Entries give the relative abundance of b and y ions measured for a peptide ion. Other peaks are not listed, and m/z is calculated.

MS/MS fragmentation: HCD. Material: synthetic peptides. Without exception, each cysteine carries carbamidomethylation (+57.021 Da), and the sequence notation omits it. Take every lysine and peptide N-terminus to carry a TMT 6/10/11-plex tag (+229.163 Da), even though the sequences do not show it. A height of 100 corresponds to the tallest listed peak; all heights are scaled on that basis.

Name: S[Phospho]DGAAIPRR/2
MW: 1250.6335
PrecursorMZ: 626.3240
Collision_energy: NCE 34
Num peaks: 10
175.119 100 y1
370.730 7 y7++
397.169 5 b1
428.273 13 y3
512.195 24 b2
539.268 4 b8++
711.291 5 b5
740.453 35 y7
824.375 7 b6
855.480 5 y8

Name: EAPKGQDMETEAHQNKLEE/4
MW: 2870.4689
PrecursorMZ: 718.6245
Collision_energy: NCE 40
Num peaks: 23
148.060 21 y1
359.213 32 b1
430.250 25 b2
431.248 6 y5++
442.784 21 b4++
471.295 3 b5++
495.277 4 y6++
535.324 12 b6++
563.806 11 y7++
592.837 100 b7++
628.317 7 b13+++
658.358 23 b8++
671.003 4 b14+++
709.018 4 b15+++
722.879 42 b9++
747.445 18 y4
773.403 20 b10++
837.924 51 b11++
838.428 42 y18+++
861.488 32 y5
873.443 29 b12++
989.547 22 y6
1126.605 5 y7

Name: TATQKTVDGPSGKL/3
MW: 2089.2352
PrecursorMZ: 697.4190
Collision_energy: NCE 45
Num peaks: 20
331.218 73 b1
402.255 55 b2
489.360 20 y2
494.813 26 b5++
503.303 42 b3
545.337 21 b6++
546.381 31 y3
594.871 8 b7++
631.361 41 b4
633.413 14 y4
652.385 28 b8++
680.895 3 b9++
730.466 21 y5
787.488 100 y6
801.449 7 b12++
902.514 29 y7
988.619 5 b5
1001.583 5 y8
1102.631 5 y9
1303.762 9 b8

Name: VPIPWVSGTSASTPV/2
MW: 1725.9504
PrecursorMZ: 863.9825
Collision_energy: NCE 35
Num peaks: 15
215.139 100 y2
316.187 7 y3
329.239 31 b1
426.291 5 b2
539.375 79 b3
636.428 2 b4
822.508 45 b5
921.576 34 b6
1008.608 10 b7
1065.629 6 b8
1166.677 5 b9
1253.709 2 b10
1324.746 4 b11
1411.778 3 b12
1512.826 3 b13

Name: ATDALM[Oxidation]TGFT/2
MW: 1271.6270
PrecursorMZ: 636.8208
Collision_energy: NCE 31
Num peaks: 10
120.066 2 y1
267.134 10 y2
301.207 2 b1
402.255 1 b2
517.282 16 b3
588.319 41 b4
701.403 100 b5
848.439 25 b6
949.486 9 b7
1006.508 26 b8

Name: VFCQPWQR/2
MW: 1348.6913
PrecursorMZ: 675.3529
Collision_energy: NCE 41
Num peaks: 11
175.119 100 y1
303.178 13 y2
329.239 77 b1
476.307 65 b2
586.310 48 y4
636.338 70 b3
714.368 10 y5
764.396 86 b4
874.399 17 y6
1021.467 46 y7
1047.528 4 b6

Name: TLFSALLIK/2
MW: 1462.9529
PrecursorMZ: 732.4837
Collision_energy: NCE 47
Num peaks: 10
331.218 100 b1
376.276 78 y1
444.302 60 b2
489.360 33 y2
591.370 38 b3
602.444 20 y3
678.402 56 b4
715.528 6 y4
749.440 39 b5
862.524 20 b6

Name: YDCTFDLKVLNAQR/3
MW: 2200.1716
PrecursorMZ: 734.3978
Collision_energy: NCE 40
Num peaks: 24
175.119 100 y1
303.178 10 y2
374.215 10 y3
393.234 25 b1
488.258 12 y4
508.260 66 b2
529.338 5 y7++
585.880 75 y8++
601.342 30 y5
643.393 8 y9++
668.291 19 b3
700.410 20 y6
751.392 51 b8++
767.451 7 y11++
769.339 23 b4
800.926 19 b9++
847.466 20 y12++
857.468 7 b10++
914.489 13 b11++
916.407 8 b5
1014.037 14 b13++
1031.434 73 b6
1144.518 20 b7
1170.752 7 y8

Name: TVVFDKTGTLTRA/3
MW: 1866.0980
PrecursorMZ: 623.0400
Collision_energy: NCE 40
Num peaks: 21
246.156 9 y2
331.218 62 b1
347.204 5 y3
430.286 68 b2
529.355 69 b3
538.835 100 y8++
561.336 5 y5
574.858 22 b6++
596.348 6 y9++
618.357 20 y6
625.381 12 b7++
653.892 28 b8++
669.883 21 y10++
676.423 18 b4
704.416 44 b9++
719.405 44 y7
760.958 14 b10++
768.951 21 y12++
791.450 58 b5
811.482 37 b11++
1536.895 6 y12

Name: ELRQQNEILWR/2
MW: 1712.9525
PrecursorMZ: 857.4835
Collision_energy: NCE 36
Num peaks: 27
175.119 88 y1
359.213 26 b1
361.198 15 y2
442.761 2 b5++
472.297 11 b2
474.282 9 y3
499.783 5 b6++
564.304 65 b7++
587.366 36 y4
620.846 48 b8++
621.839 6 y9++
628.398 15 b3
677.388 47 b9++
678.381 100 y10++
716.409 7 y5
756.457 8 b4
770.428 24 b10++
830.452 9 y6
884.515 5 b5
958.510 10 y7
998.558 6 b6
1086.569 23 y8
1127.601 32 b7
1240.685 15 b8
1353.769 23 b9
1355.754 4 y10
1539.848 25 b10

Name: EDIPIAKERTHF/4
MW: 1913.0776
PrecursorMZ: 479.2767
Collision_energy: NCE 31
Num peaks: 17
166.086 8 y1
303.145 1 y2
359.213 5 b1
373.215 1 y7+++
443.261 49 y9+++
474.240 100 b2
480.956 3 y10+++
504.305 1 b9+++
523.801 8 y6++
537.987 2 b10+++
559.319 72 y7++
583.674 30 b11+++
587.324 63 b3
615.861 45 y8++
664.388 86 y9++
689.337 2 y5
797.461 1 b5

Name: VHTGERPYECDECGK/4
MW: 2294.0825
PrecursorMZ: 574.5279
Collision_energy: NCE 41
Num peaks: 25
188.642 1 y1++
217.152 2 y2++
233.652 9 b2++
284.176 4 b3++
297.168 6 y3++
312.687 1 b4++
329.239 27 b1
376.276 24 y1
377.208 2 b5++
390.547 1 b8+++
433.297 100 y2
433.561 5 b9+++
455.259 10 b6++
466.298 17 b2
525.247 1 b11+++
567.345 2 b3
585.317 8 b8++
593.328 47 y3
649.838 29 b9++
722.370 6 y4
729.854 5 b10++
753.409 4 b5
787.367 44 b11++
837.397 3 y5
851.888 5 b12++